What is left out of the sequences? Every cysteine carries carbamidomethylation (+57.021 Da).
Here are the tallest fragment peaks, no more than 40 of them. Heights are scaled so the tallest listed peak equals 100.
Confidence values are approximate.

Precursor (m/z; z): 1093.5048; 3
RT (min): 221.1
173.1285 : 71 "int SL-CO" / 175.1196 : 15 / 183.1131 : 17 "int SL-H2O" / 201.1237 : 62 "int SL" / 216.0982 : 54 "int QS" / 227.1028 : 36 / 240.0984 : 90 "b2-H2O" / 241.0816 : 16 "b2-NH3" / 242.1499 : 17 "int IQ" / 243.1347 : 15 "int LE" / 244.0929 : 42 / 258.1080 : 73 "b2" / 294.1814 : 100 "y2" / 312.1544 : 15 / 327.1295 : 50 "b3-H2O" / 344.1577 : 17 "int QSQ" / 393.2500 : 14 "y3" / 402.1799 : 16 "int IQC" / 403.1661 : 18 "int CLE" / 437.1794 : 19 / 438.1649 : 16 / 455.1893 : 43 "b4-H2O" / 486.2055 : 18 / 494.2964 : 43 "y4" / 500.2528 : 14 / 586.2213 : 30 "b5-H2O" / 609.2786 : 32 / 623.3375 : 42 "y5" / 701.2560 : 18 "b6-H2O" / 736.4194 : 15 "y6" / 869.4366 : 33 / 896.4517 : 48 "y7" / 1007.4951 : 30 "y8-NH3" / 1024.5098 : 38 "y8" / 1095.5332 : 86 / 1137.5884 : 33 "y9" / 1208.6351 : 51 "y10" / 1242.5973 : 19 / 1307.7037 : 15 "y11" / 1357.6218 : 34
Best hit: EQSQMDAYTSDEQESLEVAIQCLETVFK, probable, 90%
PTMs: only the fixed ones
Chemical formula: C138H216N34O54S2
Theoretical neutral mass: 3277.4643 Da
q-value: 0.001
From protein: SGTA homodimerisation domain-containing protein (SGTB, A0ABI7ZKG2)
Order not fixed by the main ion series: E1-Q2, S3-E17, F27-K28

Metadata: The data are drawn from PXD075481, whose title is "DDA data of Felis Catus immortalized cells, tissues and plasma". The sample was obtained from Felis catus. Sample conditions: material: brain tissue; health: healthy. The proteins were cleaved with trypsin. The instrument was Q Exactive HF, and the fragmentation method was HCD.